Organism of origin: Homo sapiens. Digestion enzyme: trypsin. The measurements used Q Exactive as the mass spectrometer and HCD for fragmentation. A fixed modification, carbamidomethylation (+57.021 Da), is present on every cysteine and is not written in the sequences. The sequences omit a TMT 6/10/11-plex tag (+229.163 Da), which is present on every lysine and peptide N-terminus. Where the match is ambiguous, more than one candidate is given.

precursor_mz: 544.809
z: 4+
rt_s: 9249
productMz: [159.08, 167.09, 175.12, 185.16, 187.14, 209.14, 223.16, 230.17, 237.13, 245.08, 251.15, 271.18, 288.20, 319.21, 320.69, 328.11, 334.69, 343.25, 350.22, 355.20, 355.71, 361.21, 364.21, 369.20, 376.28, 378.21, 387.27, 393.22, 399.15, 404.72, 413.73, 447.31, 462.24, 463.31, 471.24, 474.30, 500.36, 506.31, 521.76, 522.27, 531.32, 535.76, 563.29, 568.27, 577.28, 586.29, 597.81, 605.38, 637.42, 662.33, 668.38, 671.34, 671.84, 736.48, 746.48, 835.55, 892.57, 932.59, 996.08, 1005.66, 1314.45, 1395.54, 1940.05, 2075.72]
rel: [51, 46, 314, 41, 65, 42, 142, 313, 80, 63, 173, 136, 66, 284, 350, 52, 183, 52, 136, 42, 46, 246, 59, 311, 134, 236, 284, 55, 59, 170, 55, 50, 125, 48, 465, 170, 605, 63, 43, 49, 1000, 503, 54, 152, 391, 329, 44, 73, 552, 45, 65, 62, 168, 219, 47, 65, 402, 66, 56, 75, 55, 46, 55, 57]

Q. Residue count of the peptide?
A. 18 residues long.

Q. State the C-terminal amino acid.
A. Arginine (R)

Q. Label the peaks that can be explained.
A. 531.32 is b3, 500.36 is y4, 637.42 is y5, 535.76 is b8(2+), 471.24 is b7(2+), 892.57 is y8, 577.28 is b9-H2O(2+), 586.29 is b9(2+), 175.12 is y1, 230.17 is tag ion, 369.20 is b5-H2O(2+), 387.27 is y3, 319.21 is y5(2+), 361.21 is b1, 378.21 is b5(2+), 736.48 is y6, 334.69 is b4(2+), 251.15 is internal-HL, 474.30 is b2, 404.72 is b6-H2O(2+), 223.16 is internal-HL-CO, 350.22 is internal-VHL, 271.18 is y2-NH3, 462.24 is b7-H2O(2+), 237.13 is internal-VH, 1005.66 is y9, 288.20 is y2, 835.55 is y7, 668.38 is b4, 245.08 is internal-DE, 671.34 is b11(2+), 413.73 is b6(2+), 393.22 is internal-GVVH, 159.08 is internal-SA, 463.31 is internal-HLVL, 662.33 is b11-H2O(2+), 209.14 is internal-VH-CO

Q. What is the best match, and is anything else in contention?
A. MLGHSADETIGVVHLVLR, confident, 99%

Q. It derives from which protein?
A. E3 ubiquitin-protein ligase RNF213 (RNF213, Q63HN8), residues 4630 to 4647.

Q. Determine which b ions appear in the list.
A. b1, b2, b3, b4, b5, b6, b7, b8, b9 and b11.

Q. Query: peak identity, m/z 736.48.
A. m/z 736.48, ion y6, the last 6 residues (VHLVLR), charge 1+.

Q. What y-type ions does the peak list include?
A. y1, y2, y3, y4, y5, y6, y7, y8 and y9.